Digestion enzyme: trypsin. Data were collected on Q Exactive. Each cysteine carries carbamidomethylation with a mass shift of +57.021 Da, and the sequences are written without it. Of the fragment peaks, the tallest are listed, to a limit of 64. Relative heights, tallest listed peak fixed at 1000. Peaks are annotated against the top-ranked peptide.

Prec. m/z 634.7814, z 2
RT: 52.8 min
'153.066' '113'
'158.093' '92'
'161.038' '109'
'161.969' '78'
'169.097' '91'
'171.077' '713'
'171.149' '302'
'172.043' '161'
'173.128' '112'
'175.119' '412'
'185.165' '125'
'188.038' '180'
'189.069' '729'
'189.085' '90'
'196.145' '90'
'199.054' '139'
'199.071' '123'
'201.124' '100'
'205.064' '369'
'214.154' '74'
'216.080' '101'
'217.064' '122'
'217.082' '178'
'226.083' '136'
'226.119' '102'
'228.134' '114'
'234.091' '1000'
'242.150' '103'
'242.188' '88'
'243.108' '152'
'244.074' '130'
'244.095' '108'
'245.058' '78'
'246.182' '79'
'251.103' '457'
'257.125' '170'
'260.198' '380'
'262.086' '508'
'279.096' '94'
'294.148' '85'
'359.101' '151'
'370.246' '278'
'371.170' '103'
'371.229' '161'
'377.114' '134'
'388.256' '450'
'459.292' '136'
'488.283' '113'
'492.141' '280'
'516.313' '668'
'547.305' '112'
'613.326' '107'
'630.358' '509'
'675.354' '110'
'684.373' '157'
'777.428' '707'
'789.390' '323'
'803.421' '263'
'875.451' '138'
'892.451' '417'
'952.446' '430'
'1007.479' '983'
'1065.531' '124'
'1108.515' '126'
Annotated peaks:
260.20  y2
388.26  y3
459.29  y4
516.31  y5
630.36  y6
777.43  y7
892.45  y8
1007.48  y9
1108.52  y10
262.09  b2
377.11  b3
492.14  b4
242.19  y2-H2O
370.25  y3-H2O
371.23  y3-NH3
613.33  y6-NH3
244.07  b2-H2O
359.10  b3-H2O
234.09  a2
199.07  int TD-H2O
214.15  int QL-CO
217.08  int TD
242.15  int QL
243.11  int NGA
257.13  int GAQ
371.17  int NGAQ
Match: CTDDFNGAQLK
Match probability: 0.99
Not ruled out: none close
Modifications: only the fixed ones
Theoretical neutral mass: 1267.5503 Da
Mass error: -1.6 ppm
Cleavages seen: 9 of 10
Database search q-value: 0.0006
Precursor neutral mass: 1267.548 Da